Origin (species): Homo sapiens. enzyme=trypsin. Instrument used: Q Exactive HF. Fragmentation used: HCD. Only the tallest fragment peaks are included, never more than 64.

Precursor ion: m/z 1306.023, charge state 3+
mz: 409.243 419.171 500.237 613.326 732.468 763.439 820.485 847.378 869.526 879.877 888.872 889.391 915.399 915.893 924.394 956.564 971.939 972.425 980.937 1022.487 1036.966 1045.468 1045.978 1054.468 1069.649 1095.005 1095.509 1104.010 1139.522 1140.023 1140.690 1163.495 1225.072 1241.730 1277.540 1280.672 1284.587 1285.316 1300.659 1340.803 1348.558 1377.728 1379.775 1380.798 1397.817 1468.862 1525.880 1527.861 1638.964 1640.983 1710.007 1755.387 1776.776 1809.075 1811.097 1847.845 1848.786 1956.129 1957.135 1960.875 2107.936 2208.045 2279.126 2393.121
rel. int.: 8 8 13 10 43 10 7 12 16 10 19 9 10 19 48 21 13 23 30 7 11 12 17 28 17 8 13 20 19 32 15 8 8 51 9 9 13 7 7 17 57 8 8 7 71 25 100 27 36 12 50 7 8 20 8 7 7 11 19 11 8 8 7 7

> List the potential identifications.
RM(+15.99)DGGSGGLGSGDNAPTTEALFVALGAGVTALSHPLLYVK (prob. 90%)

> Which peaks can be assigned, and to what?
y3 = 409.243 | b3 = 419.171 | internal PTTEA = 500.237 | internal PTTEAL = 613.326 | y6 = 732.468 | y15++ = 763.439 | b9 = 847.378 | y7 = 869.526 | b19-H2O++ = 879.877 | b19++ = 888.872 | b20-H2O++ = 915.399 | b20-NH3++ = 915.893 | b20++ = 924.394 | y8 = 956.564 | b21-H2O++ = 971.939 | b21-NH3++ = 972.425 | b21++ = 980.937 | b22-H2O++ = 1045.468 | b22-NH3++ = 1045.978 | b22++ = 1054.468 | y9 = 1069.649 | b23-H2O++ = 1095.005 | b23-NH3++ = 1095.509 | b23++ = 1104.010 | b24++ = 1139.522 | b24++ 13C = 1140.023 | y10 = 1140.690 | b13 = 1163.495 | y11 = 1241.730 | b14 = 1277.540 | y12 = 1340.803 | b15 = 1348.558 | y13-NH3 = 1380.798 | y13 = 1397.817 | y14 = 1468.862 | y15 = 1525.880 | y16 = 1638.964 | y17 = 1710.007 | b19 = 1776.776 | y18 = 1809.075 | y19 = 1956.129 | y19 13C = 1957.135 | b21 = 1960.875 | b22 = 2107.936